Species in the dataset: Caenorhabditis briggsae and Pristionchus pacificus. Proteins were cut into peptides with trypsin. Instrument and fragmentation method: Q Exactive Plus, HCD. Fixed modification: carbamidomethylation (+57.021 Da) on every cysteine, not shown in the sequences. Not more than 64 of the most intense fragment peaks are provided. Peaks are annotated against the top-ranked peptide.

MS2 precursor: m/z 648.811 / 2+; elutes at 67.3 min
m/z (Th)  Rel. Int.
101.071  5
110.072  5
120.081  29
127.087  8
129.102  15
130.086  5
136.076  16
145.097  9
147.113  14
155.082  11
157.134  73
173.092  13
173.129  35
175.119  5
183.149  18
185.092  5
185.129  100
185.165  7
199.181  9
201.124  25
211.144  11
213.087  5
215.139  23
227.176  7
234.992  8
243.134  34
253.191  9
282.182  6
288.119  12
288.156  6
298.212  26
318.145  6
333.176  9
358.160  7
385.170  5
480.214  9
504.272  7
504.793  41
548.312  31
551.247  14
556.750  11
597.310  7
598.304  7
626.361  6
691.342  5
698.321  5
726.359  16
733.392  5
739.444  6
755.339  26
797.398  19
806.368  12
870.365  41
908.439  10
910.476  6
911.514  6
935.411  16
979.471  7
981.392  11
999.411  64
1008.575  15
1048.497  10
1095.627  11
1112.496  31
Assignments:
mz,ion
147.113,y1
333.176,y3
480.214,y4
551.247,y5
698.321,y6
755.339,y7
870.365,y8
999.411,y9
1112.496,y10
556.750,y10++
185.129,b2
298.212,b3
129.102,y1-H2O
130.086,y1-NH3
691.342,y7-CH4SO
806.368,y8-CH4SO
935.411,y9-CH4SO
981.392,y9-H2O
1048.497,y10-CH4SO
157.134,a2
199.181,internal LI-CO
215.139,internal IE-CO
227.176,internal LI
243.134,internal IE
358.160,internal IED
120.081,immonium F
Candidate: ALIEDGFAM(+15.99)ADK [99%]
Molecular formula: C56H89N13O20S | Intensity explained: 58% | Protein: Staphylococcal nuclease domain-containing protein 1 (WBGene00092442, A0A2A6B5U6) | Position in protein: 1381-1392 | Protein's organism: Pristionchus pacificus